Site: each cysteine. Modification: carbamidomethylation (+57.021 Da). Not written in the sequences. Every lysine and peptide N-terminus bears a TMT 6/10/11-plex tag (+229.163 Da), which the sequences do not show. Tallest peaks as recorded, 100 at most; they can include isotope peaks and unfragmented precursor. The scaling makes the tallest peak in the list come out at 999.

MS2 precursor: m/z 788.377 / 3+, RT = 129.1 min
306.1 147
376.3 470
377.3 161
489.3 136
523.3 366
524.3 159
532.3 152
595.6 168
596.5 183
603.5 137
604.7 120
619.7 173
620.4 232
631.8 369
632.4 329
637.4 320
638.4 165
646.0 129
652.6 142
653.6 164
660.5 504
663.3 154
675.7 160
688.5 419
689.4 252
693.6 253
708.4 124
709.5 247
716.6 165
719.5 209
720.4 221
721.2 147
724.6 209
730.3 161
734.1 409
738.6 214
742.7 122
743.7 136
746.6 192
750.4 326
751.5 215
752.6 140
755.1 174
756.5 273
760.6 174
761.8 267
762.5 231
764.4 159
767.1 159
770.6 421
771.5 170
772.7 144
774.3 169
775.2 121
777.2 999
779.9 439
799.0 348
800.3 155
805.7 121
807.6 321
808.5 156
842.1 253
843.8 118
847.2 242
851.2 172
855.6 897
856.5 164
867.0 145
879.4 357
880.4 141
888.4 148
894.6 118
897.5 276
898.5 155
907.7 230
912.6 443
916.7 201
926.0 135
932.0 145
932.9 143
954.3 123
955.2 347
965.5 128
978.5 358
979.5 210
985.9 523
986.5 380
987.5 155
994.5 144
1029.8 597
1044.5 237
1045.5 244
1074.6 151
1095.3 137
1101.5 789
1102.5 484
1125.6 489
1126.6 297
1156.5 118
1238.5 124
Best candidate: FAGSESAVFHGFFSMPEMR, 99%
Chemical formula: C105[13C]4H156N25[15N]O29S2
Share of listed intensity explained: 31%
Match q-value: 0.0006
Measured neutral mass: 2362.109 Da
Residues whose order the peaks leave open: F1-A7, P16-E17
Peak labels: y2 = 306.1, y4 = 532.3, y10^2 = 619.7, b10^2 = 631.8, b11^2 = 660.5, y5 = 663.3, y11^2 = 693.6, b12^2 = 734.1, y6 = 750.4, b13^2 = 807.6, b14^2 = 851.2, b7 = 879.4, y7 = 897.5, y7 M+1 = 898.5, b15^2 = 916.7, b8 = 978.5, b8 M+1 = 979.5, b17^2 = 1029.8, y8 = 1044.5, b18^2 = 1095.3, y9 = 1101.5, y9 M+1 = 1102.5, b9 = 1125.6, b9 M+1 = 1126.6, y10 = 1238.5

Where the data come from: Sample from Homo sapiens. Experimental condition: fraction: 2. The peptides result from digestion with trypsin. The instrument was Orbitrap Fusion Lumos, and the fragmentation method was CID. Fragment m/z values are accurate only to about 0.5.